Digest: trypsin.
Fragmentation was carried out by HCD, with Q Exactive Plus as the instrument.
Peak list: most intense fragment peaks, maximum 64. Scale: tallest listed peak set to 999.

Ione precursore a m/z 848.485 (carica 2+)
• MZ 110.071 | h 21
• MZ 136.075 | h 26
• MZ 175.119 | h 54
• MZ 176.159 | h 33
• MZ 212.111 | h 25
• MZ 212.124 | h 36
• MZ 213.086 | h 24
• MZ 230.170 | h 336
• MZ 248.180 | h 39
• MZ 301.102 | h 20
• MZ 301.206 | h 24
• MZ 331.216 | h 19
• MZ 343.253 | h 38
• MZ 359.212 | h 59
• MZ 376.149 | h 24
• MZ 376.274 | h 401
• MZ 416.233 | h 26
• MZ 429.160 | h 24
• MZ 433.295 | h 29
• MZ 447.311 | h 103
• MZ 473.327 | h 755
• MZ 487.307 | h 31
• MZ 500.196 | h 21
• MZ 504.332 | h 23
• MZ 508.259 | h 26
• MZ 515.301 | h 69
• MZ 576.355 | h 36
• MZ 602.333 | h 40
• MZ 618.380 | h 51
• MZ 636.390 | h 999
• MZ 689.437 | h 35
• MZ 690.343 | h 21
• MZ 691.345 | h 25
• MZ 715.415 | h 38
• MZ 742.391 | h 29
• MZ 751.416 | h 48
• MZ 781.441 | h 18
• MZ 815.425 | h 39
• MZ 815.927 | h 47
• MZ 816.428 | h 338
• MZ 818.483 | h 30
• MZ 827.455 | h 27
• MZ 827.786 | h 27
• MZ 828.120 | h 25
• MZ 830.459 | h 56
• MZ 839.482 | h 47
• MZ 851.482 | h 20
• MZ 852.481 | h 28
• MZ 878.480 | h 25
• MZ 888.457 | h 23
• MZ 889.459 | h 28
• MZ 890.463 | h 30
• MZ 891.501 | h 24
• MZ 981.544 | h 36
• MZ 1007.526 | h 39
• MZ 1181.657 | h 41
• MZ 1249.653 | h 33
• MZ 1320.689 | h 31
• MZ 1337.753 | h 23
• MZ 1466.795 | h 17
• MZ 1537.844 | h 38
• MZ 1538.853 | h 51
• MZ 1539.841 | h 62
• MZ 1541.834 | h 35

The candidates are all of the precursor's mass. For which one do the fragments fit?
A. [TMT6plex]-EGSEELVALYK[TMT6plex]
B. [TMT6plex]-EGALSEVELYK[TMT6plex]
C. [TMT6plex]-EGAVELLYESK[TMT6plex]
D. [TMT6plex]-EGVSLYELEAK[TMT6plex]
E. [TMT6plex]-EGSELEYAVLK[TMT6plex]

Candidate D.

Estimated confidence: firm
Annotation: 136.075 (Y immonium), 230.170 (tag ion), 331.216 (a1), 359.212 (b1), 376.274 (y1), 416.233 (b2), 447.311 (y2), 487.307 (a3), 515.301 (b3), 576.355 (y3), 602.333 (b4), 689.437 (y4), 715.415 (b5), 818.483 (y5), 839.482 (parent-H2O 2+), 878.480 (b6), 981.544 (y6), 1007.526 (b7), 1181.657 (y8), 1249.653 (b9), 1320.689 (b10), 1337.753 (y10)